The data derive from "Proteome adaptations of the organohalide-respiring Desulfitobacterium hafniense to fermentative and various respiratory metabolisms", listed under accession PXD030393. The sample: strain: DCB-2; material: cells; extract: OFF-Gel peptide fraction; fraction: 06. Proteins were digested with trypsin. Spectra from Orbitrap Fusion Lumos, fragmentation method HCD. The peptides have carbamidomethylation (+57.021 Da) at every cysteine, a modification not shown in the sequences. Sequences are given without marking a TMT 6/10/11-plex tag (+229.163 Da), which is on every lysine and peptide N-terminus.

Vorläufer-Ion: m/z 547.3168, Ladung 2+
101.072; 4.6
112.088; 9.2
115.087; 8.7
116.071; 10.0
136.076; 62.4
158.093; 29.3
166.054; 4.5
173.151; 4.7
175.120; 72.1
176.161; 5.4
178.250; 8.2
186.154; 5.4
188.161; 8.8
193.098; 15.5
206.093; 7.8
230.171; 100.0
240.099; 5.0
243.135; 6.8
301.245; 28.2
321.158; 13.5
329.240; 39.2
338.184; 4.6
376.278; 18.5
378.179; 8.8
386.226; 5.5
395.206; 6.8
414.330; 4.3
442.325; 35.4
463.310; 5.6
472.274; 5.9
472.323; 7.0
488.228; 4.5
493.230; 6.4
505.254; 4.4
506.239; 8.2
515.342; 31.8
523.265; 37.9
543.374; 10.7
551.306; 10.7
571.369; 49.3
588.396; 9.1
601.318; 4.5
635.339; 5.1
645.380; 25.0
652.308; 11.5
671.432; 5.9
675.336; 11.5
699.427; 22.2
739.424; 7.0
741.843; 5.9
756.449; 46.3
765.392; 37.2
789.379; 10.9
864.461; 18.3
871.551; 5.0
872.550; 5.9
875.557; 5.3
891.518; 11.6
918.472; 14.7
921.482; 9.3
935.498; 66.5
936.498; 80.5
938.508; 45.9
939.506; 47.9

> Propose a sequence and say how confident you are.
VLEQGYR (prob. 0.99)

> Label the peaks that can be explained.
immonium Q	101.07
immonium R-NH3	112.09
immonium Y	136.08
y(1)-NH3	158.09
y(1)	175.12
intact tag	230.17
internal LE	243.14
a(1)	301.25
y(2)-NH3	321.16
b(1)	329.24
y(2)	338.18
y(3)-NH3	378.18
y(3)	395.21
a(2)	414.33
b(2)	442.33
y(4)-H2O	505.25
y(4)-NH3	506.24
y(4)	523.27
a(3)	543.37
b(3)	571.37
y(5)	652.31
a(4)	671.43
b(4)	699.43
b(5)-NH3	739.42
b(5)	756.45
y(6)	765.39